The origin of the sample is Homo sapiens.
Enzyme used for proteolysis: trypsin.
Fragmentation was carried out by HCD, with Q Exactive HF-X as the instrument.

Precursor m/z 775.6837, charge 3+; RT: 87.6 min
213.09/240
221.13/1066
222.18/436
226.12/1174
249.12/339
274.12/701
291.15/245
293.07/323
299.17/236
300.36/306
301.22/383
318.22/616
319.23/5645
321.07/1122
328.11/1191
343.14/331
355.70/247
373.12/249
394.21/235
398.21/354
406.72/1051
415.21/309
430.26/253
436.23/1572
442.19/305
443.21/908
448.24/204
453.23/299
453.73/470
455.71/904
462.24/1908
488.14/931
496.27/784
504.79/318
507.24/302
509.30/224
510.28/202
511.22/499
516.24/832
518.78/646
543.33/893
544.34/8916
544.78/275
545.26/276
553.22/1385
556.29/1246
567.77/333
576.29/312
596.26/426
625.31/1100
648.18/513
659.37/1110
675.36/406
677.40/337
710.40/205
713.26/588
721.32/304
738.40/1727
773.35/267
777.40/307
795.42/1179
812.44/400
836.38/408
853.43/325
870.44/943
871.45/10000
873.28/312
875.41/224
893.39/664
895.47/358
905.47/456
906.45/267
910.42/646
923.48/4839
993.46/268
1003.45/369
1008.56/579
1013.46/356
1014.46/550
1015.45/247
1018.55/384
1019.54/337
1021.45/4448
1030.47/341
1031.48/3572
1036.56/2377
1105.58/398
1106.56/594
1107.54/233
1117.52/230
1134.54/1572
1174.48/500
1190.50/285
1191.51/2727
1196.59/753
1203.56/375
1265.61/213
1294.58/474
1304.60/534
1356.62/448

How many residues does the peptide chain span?
20 residues long.

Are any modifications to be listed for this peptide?
Yes, this peptide has phosphorylation on S6, carbamidomethylation on C11, carbamidomethylation on C12 and a SILAC label on K20.

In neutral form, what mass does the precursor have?
2324.029 Da, obtained as 3 × (m/z − 1.00728).

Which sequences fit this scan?
TFGHLS[Phospho]LGQIC[Carbamidomethyl]C[Carbamidomethyl]PDDPQPAK[Label:2H(4)]
Estimated probability: 0.99

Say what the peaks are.
- int. PD, 213.09
- a(2), 221.13
- y(2), 222.18
- int. PQ, 226.12
- b(2), 249.12
- int. IC[Carbamidomethyl], 274.12
- int. C[Carbamidomethyl]C[Carbamidomethyl]-CO, 293.07
- int. LGQ, 299.17
- y(3)-H2O, 301.22
- y(3), 319.23
- int. C[Carbamidomethyl]C[Carbamidomethyl], 321.07
- int. PDD, 328.11
- int. C[Carbamidomethyl]PD, 373.12
- int. PQPA, 394.21
- b(8)-H3PO4++, 398.21
- a(4), 415.21
- y(4)-NH3, 430.26
- y(8)++, 436.23
- b(4), 443.21
- b(9)-H3PO4++, 462.24
- int. C[Carbamidomethyl]PDD, 488.14
- y(9)-H2O++, 507.24
- b(9)++, 511.22
- y(9)++, 516.24
- b(10)-H3PO4++, 518.78
- y(5), 544.34
- int. PDDPQ, 553.22
- b(5), 556.29
- b(10)++, 567.77
- y(10)++, 596.26
- b(6)-H3PO4, 625.31
- y(6), 659.37
- b(7)-H3PO4, 738.40
- b(8)-H3PO4, 795.42
- b(7), 836.38
- y(8)-H2O, 853.43
- y(8), 871.45
- b(8), 893.39
- b(9)-H3PO4, 923.48
- a(9), 993.46
- b(9)-H2O, 1003.45
- y(9)-H2O, 1013.46
- b(9), 1021.45
- y(9), 1031.48
- b(10)-H3PO4, 1036.56
- b(10), 1134.54
- y(10)-NH3, 1174.48
- y(10), 1191.51
- b(11)-H3PO4, 1196.59
- b(11), 1294.58
- y(11), 1304.60
- b(12)-H3PO4, 1356.62

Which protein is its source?
Microtubule-actin cross-linking factor 1, isoforms 6/7 (MACF1, O94854), residues 385 to 404.

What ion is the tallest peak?
m/z 871.45 corresponds to y(8), i.e. the last 8 residues (PDDPQPAK), charge 1+.

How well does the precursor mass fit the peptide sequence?
Calculated m/z 775.6829 implies an error of +1.0 ppm.

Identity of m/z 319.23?
The ion y(3) gives the peak at m/z 319.23; it corresponds to the last 3 residues (PAK), charge 1+.